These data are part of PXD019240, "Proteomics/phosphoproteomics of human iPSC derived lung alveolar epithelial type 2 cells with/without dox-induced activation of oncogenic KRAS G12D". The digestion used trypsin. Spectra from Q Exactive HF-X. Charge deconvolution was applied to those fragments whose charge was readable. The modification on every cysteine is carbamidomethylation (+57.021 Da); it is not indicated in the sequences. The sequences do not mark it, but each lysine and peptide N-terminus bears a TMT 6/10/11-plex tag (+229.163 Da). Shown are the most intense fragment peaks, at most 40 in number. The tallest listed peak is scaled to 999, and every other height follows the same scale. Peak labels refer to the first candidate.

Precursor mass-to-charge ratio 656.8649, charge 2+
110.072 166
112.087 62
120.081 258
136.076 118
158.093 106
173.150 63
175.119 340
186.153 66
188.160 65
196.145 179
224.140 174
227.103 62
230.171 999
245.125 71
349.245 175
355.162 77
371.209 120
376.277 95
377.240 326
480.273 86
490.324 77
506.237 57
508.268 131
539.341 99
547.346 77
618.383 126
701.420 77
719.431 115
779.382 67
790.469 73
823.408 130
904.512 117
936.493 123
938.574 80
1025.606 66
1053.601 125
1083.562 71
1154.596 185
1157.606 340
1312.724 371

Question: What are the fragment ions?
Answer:
- y1 +R, 175.119
- y8, 823.408
- y9 +I, 936.493
- b1 +F, 377.240
- b2 +I, 490.324
- b3 +G, 547.346
- b4 +A, 618.383
- b5 +T, 719.431
- b6 +A, 790.469
- b7 +N, 904.512
- y1-NH3, 158.093
- y2-NH3, 245.125
- y4-NH3, 506.237
- b5-H2O, 701.420
- a1, 349.245
- precursor, 1312.724
- immonium R-NH3, 112.087
- immonium F, 120.081
- tag ion, 230.171

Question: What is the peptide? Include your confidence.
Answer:
* FIGATANFSR, probability 99%